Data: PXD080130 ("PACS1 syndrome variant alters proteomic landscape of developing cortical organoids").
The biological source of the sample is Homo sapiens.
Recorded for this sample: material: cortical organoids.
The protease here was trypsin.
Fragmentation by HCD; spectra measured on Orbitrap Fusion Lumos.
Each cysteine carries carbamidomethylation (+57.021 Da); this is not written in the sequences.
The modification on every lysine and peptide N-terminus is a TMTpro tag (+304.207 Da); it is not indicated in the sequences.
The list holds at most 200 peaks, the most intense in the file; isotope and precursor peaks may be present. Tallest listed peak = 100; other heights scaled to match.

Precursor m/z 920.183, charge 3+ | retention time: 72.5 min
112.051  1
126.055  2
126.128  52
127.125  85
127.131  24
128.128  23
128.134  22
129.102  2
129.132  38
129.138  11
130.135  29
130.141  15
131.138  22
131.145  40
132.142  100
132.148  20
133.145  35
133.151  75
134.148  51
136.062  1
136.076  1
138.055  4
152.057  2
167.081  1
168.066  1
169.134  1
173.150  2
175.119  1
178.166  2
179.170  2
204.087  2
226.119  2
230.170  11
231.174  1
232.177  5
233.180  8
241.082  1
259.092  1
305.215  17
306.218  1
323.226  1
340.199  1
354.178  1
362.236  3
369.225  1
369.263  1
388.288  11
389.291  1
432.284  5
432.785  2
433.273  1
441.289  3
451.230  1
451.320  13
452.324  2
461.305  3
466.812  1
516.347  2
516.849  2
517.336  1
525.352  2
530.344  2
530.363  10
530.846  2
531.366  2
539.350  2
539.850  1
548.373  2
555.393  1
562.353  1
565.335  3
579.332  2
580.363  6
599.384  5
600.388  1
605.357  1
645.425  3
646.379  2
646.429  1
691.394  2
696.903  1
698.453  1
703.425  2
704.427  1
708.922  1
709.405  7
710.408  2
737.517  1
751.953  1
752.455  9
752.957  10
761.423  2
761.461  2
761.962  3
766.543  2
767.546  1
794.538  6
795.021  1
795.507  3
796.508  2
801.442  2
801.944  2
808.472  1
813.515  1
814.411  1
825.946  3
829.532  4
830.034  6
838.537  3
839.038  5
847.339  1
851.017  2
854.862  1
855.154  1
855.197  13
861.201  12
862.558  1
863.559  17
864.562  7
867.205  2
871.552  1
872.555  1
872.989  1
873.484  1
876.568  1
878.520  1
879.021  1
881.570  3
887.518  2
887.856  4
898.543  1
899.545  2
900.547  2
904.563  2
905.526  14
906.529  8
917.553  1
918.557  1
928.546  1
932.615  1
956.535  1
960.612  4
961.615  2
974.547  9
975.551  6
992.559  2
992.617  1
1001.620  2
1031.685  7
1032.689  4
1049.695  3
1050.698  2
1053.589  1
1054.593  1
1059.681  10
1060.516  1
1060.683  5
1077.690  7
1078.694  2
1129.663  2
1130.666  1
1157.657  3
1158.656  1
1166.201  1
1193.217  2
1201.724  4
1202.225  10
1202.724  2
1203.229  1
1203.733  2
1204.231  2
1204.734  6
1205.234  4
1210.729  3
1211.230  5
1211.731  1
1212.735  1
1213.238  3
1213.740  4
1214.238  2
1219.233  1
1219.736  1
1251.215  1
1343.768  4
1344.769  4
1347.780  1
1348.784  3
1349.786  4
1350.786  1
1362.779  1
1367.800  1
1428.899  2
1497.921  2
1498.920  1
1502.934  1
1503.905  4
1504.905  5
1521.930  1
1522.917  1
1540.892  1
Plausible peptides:
- GKS[Phospho]PVPKS[Phospho]PVEEK | 99%
PTMs: phosphorylation on S3 and phosphorylation on S8
Bonds covered: 8 of 12
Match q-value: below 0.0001
Source protein: Neurofilament medium polypeptide (NEFM, P07197)
Taxon: Homo sapiens
Neutral mass: 2757.527 Da
Stretches of unproven order: S3-V5, P6-S8
Peak labels: reporter 126.128, reporter 127.125, reporter 127.131, reporter 128.128, reporter 128.134, reporter 129.132, reporter 129.138, reporter 130.135, reporter 130.141, reporter 131.138, reporter 131.145, reporter 132.142, reporter 132.148, reporter 133.145, reporter 133.151, reporter 134.148, tag ion 305.215, tag ion 13C 306.218, b1 362.236, b3-H3PO4(2+) 432.284, b3-H3PO4(2+) 13C 432.785, y1 451.320, y1 13C 452.324, b5-H3PO4(2+) 530.344, b5-H3PO4(2+) 13C 530.846, y2-H2O 562.353, b5(2+) 579.332, y2 580.363, y3-H2O 691.394, y3 709.405, y3 13C 710.408, y8-H3PO4(2+) 752.455, y8-H3PO4(2+) 13C 752.957, a2 766.543, a2 13C 767.546, b2 794.538, b7-H3PO4(2+) 795.021, y8(2+) 801.442, y8(2+) 13C 801.944, y4 808.472, b3-H3PO4 863.559, b3-H3PO4 13C 864.562, b8-H3PO4(2+) 878.520, b8-H3PO4(2+) 13C 879.021, parent-H3PO4(3+) 887.518, parent-H3PO4(3+) 13C 887.856, y5 905.526, y5 13C 906.529, b4-H3PO4 960.612, b4-H3PO4 13C 961.615, y6-H3PO4 974.547, y6-H3PO4 13C 975.551, b5-H3PO4 1059.681, b5-H3PO4 13C 1060.683, a5 1129.663, a5 13C 1130.666, b5 1157.657, b5 13C 1158.656, y8-H3PO4 1503.905, y8-H3PO4 13C 1504.905